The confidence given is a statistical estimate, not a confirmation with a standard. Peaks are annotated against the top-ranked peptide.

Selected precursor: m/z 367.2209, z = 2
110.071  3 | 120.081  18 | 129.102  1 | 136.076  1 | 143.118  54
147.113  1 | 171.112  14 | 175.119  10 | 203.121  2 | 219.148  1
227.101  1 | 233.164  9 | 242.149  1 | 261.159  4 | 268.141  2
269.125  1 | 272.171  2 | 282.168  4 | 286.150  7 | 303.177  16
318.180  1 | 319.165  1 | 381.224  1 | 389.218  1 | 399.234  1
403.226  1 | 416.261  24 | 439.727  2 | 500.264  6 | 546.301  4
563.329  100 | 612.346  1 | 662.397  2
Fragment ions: 175.119 -> y_1+; 303.177 -> y_2+; 416.261 -> y_3+; 563.329 -> y_4+; 282.168 -> y_4++; 662.397 -> y_5+; 171.112 -> b_2+; 318.180 -> b_3+; 286.150 -> y_2-NH3+; 399.234 -> y_3-NH3+; 546.301 -> y_4-NH3+; 143.118 -> a_2+; 233.164 -> FL-CO internal; 242.149 -> LQ internal; 261.159 -> FL internal; 389.218 -> FLQ internal; 120.081 -> immonium F
Putative IDs:
1. AVFLQR (99%)
Modifications: none; Theoretical neutral mass: 732.4283 Da; Bonds covered: 5 of 5; Residues whose order the peaks leave open: none

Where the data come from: Biological source: Homo sapiens. Digestion was done with trypsin. The peptide ions were fragmented by HCD.